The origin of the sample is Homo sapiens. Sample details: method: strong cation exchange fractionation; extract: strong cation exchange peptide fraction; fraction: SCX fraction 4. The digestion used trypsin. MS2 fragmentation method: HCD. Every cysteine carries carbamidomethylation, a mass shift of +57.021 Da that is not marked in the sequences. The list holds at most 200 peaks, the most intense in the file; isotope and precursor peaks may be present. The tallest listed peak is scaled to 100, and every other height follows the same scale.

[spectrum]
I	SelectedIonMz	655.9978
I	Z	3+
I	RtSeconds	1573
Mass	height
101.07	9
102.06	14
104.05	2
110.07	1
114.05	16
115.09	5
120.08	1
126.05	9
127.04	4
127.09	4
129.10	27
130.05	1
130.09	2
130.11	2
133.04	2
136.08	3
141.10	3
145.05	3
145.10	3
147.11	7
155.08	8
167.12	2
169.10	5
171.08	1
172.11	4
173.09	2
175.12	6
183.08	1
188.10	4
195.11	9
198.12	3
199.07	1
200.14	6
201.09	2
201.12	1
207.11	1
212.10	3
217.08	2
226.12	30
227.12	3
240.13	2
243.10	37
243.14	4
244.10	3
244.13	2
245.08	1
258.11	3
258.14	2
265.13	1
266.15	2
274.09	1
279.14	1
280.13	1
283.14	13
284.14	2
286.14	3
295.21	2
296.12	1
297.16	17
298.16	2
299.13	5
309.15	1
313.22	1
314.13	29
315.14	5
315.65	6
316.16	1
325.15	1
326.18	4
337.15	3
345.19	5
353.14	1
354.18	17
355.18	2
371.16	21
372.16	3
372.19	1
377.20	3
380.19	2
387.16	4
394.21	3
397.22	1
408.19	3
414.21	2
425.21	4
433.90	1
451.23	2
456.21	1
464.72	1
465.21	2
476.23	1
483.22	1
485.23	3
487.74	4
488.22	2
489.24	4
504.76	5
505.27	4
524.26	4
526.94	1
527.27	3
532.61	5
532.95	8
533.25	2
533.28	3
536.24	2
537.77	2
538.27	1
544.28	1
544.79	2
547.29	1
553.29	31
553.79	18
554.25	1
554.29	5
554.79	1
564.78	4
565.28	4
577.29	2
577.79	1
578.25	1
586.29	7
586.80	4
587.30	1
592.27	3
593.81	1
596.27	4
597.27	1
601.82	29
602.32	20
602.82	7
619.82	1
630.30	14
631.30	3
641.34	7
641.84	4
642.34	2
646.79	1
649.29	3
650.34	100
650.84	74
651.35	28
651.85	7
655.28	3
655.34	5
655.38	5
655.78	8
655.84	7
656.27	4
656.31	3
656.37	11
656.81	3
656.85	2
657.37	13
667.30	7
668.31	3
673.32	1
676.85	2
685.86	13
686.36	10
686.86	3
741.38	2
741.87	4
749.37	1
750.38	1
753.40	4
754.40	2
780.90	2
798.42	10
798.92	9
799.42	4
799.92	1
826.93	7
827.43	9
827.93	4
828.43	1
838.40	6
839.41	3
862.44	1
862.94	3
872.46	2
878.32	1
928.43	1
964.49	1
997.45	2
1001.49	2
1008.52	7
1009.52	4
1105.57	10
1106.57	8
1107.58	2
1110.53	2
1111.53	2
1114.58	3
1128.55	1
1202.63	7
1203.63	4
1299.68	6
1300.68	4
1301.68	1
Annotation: 147.11 y_1 +K, 207.11 y_3++ +HE, 753.40 y_6 +PSR, 377.20 y_6++, 1008.52 y_9 +PGT, 504.76 y_9++, 1105.57 y_10 +P, 553.29 y_10++, 1202.63 y_11 +P, 601.82 y_11++, 1299.68 y_12 +P, 650.34 y_12++, 685.86 y_13++ +A, 798.42 y_15++ +PQ, 826.93 y_16++ +G, 862.44 y_17++ +A, 114.05 b_1 +(ac)-A, 243.10 b_2 +E, 314.13 b_3 +A, 371.16 b_4 +G, 596.27 b_6 +PQ, 667.30 b_7 +A, 129.10 y_1-H2O, 130.09 y_1-NH3, 258.14 y_2-H2O, 544.28 y_10-H2O++, 641.34 y_12-H2O++, 676.85 y_13-H2O++, 741.38 y_14-NH3++, 296.12 b_3-H2O, 353.14 b_4-H2O, 578.25 b_6-H2O, 649.29 b_7-H2O, 286.14 a_3, 127.09 int(GP-CO), 141.10 int(AP-CO), 155.08 int(GP), 167.12 int(PP-CO), 169.10 int(AP), 173.09 int(EA-CO), 183.08 int(EA-H2O), 195.11 int(PP), 198.12 int(PQ-CO), 201.09 int(EA), 226.12 int(PQ), 258.11 int(EAG), 266.15 int(APP), 283.14 int(GPQ), 297.16 int(PQA), 354.18 int(AGPQ), 394.21 int(PQAP), 547.29 int(PPPPGT), 101.07 imm(Q), 102.06 imm(E), 110.07 imm(H), 130.11 y_1-H2O 13C, 227.12 int(PQ) 13C, 244.10 b_2 13C, 284.14 int(GPQ) 13C, 298.16 int(PQA) 13C, 315.14 b_3 13C, 355.18 int(AGPQ) 13C, 372.16 b_4 13C, 505.27 y_9++ 13C, 553.79 y_10++ 13C, 554.29 y_10++ 13C2, 554.79 y_10++ 13C3, 597.27 b_6 13C, 602.32 y_11++ 13C, 602.82 y_11++ 13C2, 641.84 y_12-H2O++ 13C, 642.34 y_12-H2O++ 13C2, 650.84 y_12++ 13C, 651.35 y_12++ 13C2, 651.85 y_12++ 13C3, 668.31 b_7 13C, 686.36 y_13++ 13C, 686.86 y_13++ 13C2, 754.40 y_6 13C, 798.92 y_15++ 13C, 799.42 y_15++ 13C2, 799.92 y_15++ 13C3, 827.43 y_16++ 13C, 827.93 y_16++ 13C2, 828.43 y_16++ 13C3, 1009.52 y_9 13C, 1106.57 y_10 13C, 1107.58 y_10 13C2, 1203.63 y_11 13C, 1300.68 y_12 13C, 1301.68 y_12 13C2
Top candidate: (ac)-AEAGPQAPPPPGTPSRHEK (confidence 0.99)
Modifications: acetylation on the N-terminus
Chemical formula: C85H132N26O28
Calculated mass: 1964.9704 Da
Share of listed intensity explained: 72%
Protein: Transcription factor E2F4 (E2F4, Q16254)
Observed mass: 1964.972 Da
Residues whose order the peaks leave open: P5-Q6, P11-T13, P14-R16, H17-E18
Looks chimeric with: REQPPTEPGPQSASEVEK (3+, m/z 655.99): 414.21 b_3, 749.37 y_7, 838.40 b_7, 1128.55 y_11